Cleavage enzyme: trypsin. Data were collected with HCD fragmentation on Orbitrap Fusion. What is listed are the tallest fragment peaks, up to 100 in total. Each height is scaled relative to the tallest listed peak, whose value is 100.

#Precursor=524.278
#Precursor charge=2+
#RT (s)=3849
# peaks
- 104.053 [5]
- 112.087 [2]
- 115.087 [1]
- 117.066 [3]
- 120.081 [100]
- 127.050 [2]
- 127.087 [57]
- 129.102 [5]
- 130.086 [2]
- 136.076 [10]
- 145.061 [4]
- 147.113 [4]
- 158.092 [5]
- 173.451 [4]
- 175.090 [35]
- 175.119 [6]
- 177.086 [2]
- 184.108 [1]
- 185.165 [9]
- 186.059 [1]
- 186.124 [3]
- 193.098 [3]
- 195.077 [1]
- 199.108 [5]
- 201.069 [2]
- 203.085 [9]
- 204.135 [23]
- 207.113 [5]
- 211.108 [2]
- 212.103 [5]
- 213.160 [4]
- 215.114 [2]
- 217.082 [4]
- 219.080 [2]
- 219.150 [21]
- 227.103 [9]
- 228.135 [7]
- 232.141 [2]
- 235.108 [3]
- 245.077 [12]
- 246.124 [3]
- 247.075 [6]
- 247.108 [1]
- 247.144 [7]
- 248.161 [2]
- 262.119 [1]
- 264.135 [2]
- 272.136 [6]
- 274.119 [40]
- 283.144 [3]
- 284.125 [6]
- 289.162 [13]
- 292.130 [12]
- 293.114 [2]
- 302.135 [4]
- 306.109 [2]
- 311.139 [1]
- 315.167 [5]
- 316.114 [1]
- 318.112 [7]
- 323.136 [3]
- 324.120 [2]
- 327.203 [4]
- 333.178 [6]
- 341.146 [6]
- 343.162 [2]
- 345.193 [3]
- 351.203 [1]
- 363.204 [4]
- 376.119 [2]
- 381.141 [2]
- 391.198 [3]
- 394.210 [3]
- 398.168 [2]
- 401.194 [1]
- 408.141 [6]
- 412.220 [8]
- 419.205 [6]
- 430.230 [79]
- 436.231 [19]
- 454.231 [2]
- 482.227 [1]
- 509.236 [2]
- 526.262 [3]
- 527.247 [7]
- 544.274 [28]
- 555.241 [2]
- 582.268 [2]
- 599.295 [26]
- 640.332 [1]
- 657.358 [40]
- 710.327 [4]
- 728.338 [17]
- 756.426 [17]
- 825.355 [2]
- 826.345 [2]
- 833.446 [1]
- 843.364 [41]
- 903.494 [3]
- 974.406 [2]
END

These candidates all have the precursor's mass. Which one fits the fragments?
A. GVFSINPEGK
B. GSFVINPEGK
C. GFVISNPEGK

B, namely GSFVINPEGK. Ion types: b and y; matched: 7 for A, 11 for B and 5 for C.

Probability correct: 99%
What each peak is: 120.081 immonium F, 430.230 y4, 274.119 b3-H2O, 657.358 y6, 544.274 y5, 204.135 y2, 219.150 int. FV-CO, 756.426 y7, 292.130 b3, 227.103 int. PE, 185.165 int. VI-CO, 412.220 y4-H2O, 527.247 y5-NH3, 247.144 int. FV, 228.135 int. IN, 333.178 y3, 341.146 int. NPE, 284.125 int. PEG, 315.167 y3-H2O, 199.108 int. PE-CO, 129.102 y1-H2O, 212.103 int. NP, 207.113 int. SF-CO, 147.113 y1, 327.203 int. VIN, 363.204 a4, 145.061 b2, 213.160 int. VI, 526.262 y5-H2O, 391.198 b4, 117.066 a2, 186.124 y2-H2O, 235.108 int. SF, 903.494 y8, 323.136 int. NPE-H2O, 127.050 b2-H2O, 454.231 int. INPE, 264.135 a3, 130.086 y1-NH3, 398.168 int. NPEG, 640.332 y6-NH3, 184.108 int. NP-CO
Another precursor seems to contribute: AMDEYFGGR/2 at m/z 523.22, with 175.119 y1, 203.085 b2, 232.141 y2, 289.162 y3, 318.112 b3, 436.231 y4, 599.295 y5, 728.338 y6, 843.364 y7, 974.406 y8